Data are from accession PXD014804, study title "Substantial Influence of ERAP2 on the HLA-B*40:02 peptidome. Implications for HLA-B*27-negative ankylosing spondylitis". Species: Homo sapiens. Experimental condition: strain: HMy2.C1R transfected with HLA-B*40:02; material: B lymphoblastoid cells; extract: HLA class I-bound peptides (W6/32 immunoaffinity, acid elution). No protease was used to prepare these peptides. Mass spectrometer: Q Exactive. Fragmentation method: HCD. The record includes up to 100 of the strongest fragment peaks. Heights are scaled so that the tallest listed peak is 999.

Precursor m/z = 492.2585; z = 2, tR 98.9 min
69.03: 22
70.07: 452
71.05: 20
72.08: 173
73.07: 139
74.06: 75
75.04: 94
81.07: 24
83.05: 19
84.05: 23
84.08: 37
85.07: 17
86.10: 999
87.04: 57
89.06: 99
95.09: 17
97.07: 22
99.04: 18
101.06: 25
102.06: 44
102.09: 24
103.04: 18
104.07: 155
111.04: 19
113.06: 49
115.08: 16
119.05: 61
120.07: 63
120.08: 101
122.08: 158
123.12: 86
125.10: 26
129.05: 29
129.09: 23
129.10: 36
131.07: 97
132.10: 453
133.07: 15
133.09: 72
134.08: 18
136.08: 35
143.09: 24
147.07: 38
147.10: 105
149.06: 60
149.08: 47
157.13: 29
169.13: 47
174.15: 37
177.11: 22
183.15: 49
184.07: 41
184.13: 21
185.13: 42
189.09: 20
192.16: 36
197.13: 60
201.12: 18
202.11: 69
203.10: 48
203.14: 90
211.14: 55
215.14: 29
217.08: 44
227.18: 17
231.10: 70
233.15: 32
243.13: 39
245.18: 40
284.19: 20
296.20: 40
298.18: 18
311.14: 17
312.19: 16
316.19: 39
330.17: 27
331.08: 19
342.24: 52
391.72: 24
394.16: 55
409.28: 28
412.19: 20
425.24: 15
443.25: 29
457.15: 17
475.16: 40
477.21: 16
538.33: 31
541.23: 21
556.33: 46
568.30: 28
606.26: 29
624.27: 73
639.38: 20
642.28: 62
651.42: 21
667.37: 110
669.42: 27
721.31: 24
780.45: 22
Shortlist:
1. TEYFTPLL | very high
Formula: C48H70N8O14 | Error: +1.3 ppm | Share of listed intensity explained: 45% | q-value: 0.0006 | Protein match: Kelch-like protein 11 (KLHL11, Q9NVR0) | Protein positions: 119-126 | Precursor neutral mass: 982.502 Da | Residues the ladder does not order: T1-E2
Fragment ions: 70.07 is imm(P), 74.06 is a(1), 84.05 is imm(E-18), 86.10 is imm(L/I), 102.06 is imm(E), 120.08 is imm(F), 132.10 is y(1), 136.08 is imm(Y), 183.15 is PL-28 internal, 203.10 is a(2), 211.14 is PL internal, 227.18 is y(2)-18, 231.10 is b(2), 245.18 is y(2), 311.14 is YF internal, 312.19 is TPL internal, 342.24 is y(3), 394.16 is b(3), 412.19 is YFT internal, 541.23 is b(4), 624.27 is b(5)-18, 642.28 is b(5), 721.31 is b(6)-18